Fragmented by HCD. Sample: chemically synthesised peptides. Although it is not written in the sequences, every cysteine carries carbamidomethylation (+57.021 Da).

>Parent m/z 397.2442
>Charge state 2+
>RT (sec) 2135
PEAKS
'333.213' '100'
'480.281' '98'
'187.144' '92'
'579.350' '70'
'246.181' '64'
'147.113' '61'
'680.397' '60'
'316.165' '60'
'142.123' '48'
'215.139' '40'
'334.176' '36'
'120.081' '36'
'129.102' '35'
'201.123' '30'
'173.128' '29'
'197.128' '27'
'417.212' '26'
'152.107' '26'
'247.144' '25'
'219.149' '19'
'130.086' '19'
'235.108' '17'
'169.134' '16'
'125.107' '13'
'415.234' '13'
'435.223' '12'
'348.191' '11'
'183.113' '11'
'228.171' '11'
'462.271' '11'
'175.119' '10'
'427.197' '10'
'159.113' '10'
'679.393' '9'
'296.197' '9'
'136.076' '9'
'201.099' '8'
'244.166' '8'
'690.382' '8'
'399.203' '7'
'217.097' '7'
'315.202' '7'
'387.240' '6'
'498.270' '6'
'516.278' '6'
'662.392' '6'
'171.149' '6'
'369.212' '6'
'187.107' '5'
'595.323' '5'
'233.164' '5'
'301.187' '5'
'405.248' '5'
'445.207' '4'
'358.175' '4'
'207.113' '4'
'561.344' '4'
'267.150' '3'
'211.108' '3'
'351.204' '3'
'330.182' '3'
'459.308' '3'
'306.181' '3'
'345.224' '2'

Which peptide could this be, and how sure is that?
LTVFSVK
Estimated confidence: 0.99

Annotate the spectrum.
120.081 imm(F); 129.102 y1-H2O; 130.086 y1-NH3; 147.113 y1; 159.113 internal-SV-CO; 173.128 internal-TV-CO; 183.113 internal-TV-H2O; 187.107 internal-SV; 187.144 a2; 197.128 b2-H2O; 201.123 internal-TV; 207.113 internal-FS-CO; 215.139 b2; 217.097 internal-FS-H2O; 219.149 internal-VF-CO; 228.171 y2-H2O; 235.108 internal-FS; 246.181 y2; 247.144 internal-VF; 296.197 b3-H2O; 315.202 y3-H2O; 316.165 internal-VFS-H2O; 330.182 internal-TVF-H2O; 333.213 y3; 334.176 internal-VFS; 348.191 internal-TVF; 435.223 internal-TVFS; 462.271 y4-H2O; 480.281 y4; 561.344 y5-H2O; 579.350 y5; 662.392 y6-H2O; 680.397 y6

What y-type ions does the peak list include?
y1, y2, y3, y4, y5 and y6.